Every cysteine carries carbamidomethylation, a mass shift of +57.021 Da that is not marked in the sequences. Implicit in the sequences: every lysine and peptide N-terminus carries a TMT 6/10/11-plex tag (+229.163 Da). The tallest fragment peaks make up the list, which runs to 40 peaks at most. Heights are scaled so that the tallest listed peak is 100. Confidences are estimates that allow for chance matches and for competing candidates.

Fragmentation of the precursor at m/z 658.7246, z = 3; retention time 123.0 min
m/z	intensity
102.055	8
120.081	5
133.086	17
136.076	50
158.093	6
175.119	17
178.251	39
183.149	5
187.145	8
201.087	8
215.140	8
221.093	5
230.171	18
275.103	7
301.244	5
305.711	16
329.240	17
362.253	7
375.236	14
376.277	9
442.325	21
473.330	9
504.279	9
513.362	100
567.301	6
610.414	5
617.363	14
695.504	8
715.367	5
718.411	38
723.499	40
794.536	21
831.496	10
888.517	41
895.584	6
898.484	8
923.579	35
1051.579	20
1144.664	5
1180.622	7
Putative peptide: VLAPLAEYGITLESLR
Conf.: very high, 99%
Competing matches: none found
Calculated mass: 1973.1400 Da; Precursor mass error: +6.0 ppm; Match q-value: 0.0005; Source protein: Trimethylamine-N-oxide reductase (Cytochrome c) (Dhaf_4918, B8G0H6); Location: 475-490; Observed mass: 1973.152 Da; Termini: one end was not made by the enzyme
Fragment annotation:
ion	m/z
imm(E)	102.06
imm(Y)	136.08
y1-NH3	158.09
y1	175.12
int(IT-CO)	187.15
int(AE)	201.09
int(IT)	215.14
int(YG)	221.09
cleaved tag	230.17
a1	301.24
b1	329.24
y3	375.24
b2	442.33
y4	504.28
b3	513.36
b4	610.41
y5	617.36
a5	695.50
y6	718.41
b5	723.50
b6	794.54
y7	831.50
y8	888.52
a7	895.58
b7	923.58
y9	1051.58
y10	1180.62

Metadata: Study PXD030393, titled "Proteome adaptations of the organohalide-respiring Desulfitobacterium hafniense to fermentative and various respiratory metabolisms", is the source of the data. The analysed material came from Desulfitobacterium hafniense DCB-2. Experimental condition: strain: DCB-2; material: cells; extract: OFF-Gel peptide fraction; fraction: 02. Enzymatic digestion was performed using trypsin. Instrument used: Orbitrap Fusion Lumos. Fragmentation used: HCD.